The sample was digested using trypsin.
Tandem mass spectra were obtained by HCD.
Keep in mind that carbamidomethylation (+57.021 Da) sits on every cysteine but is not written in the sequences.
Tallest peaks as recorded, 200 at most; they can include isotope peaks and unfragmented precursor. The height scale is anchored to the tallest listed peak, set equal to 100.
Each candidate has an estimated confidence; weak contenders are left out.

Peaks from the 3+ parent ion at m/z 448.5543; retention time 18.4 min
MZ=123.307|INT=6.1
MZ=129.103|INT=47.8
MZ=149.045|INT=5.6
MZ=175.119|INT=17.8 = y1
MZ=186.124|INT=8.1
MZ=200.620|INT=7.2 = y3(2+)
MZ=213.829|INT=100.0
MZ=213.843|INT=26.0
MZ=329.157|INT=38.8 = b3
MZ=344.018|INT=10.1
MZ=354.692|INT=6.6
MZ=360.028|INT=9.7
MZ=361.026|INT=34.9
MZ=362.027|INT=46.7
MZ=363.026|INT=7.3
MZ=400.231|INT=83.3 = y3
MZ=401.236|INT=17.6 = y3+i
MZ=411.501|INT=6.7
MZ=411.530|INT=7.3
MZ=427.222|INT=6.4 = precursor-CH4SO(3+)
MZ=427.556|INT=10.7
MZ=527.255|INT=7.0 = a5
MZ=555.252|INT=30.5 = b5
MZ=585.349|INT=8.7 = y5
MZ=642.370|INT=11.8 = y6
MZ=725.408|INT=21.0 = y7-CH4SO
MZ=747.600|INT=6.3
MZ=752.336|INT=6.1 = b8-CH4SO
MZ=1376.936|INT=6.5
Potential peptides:
1) GRDPEM(ox)GGKPQR [99%]
PTMs: oxidation on M6 | Molecular formula: C53H90N20O19S | Precursor mass error: -0.1 ppm | Backbone bonds with an ion: 6 of 11 | Stretches of unproven order: G1-D3, P4-E5, G8-K9, P10-Q11